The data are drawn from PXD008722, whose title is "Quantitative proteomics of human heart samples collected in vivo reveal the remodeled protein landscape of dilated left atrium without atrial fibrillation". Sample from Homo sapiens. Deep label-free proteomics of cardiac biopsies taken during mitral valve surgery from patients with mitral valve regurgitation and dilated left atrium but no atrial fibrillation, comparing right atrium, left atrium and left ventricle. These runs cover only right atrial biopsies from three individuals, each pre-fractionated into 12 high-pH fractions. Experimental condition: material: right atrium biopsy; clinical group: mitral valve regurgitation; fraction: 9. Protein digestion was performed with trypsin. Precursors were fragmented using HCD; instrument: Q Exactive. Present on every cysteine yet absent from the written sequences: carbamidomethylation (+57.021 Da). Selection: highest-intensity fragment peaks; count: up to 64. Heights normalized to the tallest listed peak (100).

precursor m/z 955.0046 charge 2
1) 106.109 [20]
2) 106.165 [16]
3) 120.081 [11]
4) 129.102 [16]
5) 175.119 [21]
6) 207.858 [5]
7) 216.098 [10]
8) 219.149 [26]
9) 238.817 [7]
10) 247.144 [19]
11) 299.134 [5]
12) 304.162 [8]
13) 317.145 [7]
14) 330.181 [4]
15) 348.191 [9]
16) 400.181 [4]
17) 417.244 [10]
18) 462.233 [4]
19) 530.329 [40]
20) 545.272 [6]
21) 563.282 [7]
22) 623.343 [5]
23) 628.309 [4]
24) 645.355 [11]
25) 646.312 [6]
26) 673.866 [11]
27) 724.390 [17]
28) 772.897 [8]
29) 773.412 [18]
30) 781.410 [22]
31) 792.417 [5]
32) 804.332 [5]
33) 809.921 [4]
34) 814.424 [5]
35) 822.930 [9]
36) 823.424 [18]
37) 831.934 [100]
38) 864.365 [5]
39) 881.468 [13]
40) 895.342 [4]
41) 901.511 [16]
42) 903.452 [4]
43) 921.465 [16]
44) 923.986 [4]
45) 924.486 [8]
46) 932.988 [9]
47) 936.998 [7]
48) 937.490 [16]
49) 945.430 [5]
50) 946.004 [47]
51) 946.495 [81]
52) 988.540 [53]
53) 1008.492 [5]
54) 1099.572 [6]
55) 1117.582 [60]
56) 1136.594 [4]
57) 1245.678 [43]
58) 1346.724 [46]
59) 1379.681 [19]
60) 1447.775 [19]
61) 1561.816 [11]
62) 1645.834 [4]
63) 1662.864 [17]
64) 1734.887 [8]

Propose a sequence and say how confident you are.
1. FVTNTTKESKQDLLER (confidence 0.99)

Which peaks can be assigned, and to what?
831.934 = y14++, 946.495 = precursor-NH3++, 1117.582 = y9, 988.540 = y8, 946.004 = precursor-H2O++, 1346.724 = y11, 1245.678 = y10, 530.329 = y4, 219.149 = a2, 781.410 = y13++, 175.119 = y1, 247.144 = b2, 1447.775 = y12, 1379.681 = b12, 773.412 = y6, 823.424 = y14-NH3++, 724.390 = y12++, 1662.864 = y14, 901.511 = y7, 921.465 = b8, 881.468 = y15++, 120.081 = F immonium, 1561.816 = y13, 673.866 = y11++, 645.355 = y5, 417.244 = y3, 216.098 = internal TN, 822.930 = y14-H2O++, 348.191 = b3, 304.162 = y2, 772.897 = y13-NH3++, 1734.887 = b15, 563.282 = b5, 317.145 = internal TNT, 1099.572 = y9-H2O, 646.312 = b6-H2O, 545.272 = b5-H2O, 299.134 = internal TNT-H2O, 1008.492 = b9, 792.417 = b7, 623.343 = y10++, 1136.594 = b10, 903.452 = b8-H2O, 462.233 = b4, 1645.834 = y14-NH3, 330.181 = b3-H2O

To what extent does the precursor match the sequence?
The calculated m/z equals 955.0049; accordingly, the error equals -0.3 ppm.

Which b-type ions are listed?
b2, b3, b4, b5, b7, b8, b9, b10, b12 and b15.

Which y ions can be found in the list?
y1, y2, y3, y4, y5, y6, y7, y8, y9, y10, y11, y12, y13, y14 and y15.

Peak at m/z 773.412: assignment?
The peak at m/z 773.412 is the ion y6, which here means the last 6 residues (QDLLER), charge 1+.